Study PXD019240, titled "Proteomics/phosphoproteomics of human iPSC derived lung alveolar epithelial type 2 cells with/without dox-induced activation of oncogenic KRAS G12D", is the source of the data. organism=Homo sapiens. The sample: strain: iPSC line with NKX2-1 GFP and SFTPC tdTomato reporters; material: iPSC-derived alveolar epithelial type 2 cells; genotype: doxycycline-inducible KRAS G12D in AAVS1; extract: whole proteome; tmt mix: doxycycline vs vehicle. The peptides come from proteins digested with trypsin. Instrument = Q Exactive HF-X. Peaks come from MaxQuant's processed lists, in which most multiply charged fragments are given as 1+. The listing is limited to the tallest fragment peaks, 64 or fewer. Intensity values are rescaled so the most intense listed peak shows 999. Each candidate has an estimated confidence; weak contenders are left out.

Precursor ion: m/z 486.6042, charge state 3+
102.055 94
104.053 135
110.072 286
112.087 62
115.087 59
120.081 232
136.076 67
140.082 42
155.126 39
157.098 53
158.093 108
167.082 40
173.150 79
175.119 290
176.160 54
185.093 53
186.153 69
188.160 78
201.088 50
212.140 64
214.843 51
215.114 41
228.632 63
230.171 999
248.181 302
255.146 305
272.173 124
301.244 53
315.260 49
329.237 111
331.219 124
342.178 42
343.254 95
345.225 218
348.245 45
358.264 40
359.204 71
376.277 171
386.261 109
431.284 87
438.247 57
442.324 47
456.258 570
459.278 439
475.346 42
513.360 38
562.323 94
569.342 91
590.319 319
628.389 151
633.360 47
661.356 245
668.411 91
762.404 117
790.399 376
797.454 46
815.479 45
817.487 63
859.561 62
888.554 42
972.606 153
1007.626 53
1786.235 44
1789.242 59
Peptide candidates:
1. [TMT6plex]-TQMAEVLPSPR	99%
Molecular formula: C60[13C]4H109N16[15N]O19S
Calculated mass: 1456.7911 Da
Mass error: -0.2 ppm
Matched intensity: 62%
Cleavages seen: 10 of 10
Source protein: DNA topoisomerase 2-alpha (TOP2A, P11388)
Position in protein: 1205-1215
Protein's organism: Homo sapiens
Fragment matches: 102.055 immonium E; 104.053 immonium M; 112.087 immonium R-NH3; 157.098 internal-PS-CO; 158.093 y1-NH3; 167.082 internal-PS-H2O; 175.119 y1; 185.093 internal-PS; 201.088 internal-AE; 228.632 y4++; 230.171 tag ion; 255.146 y2-NH3; 272.173 y2; 331.219 b1; 342.178 y3-NH3; 359.204 y3; 431.284 a2; 438.247 y4-H2O; 456.258 y4; 459.278 b2; 562.323 a3; 569.342 y5; 590.319 b3; 633.360 a4; 661.356 b4; 668.411 y6; 762.404 a5; 790.399 b5; 797.454 y7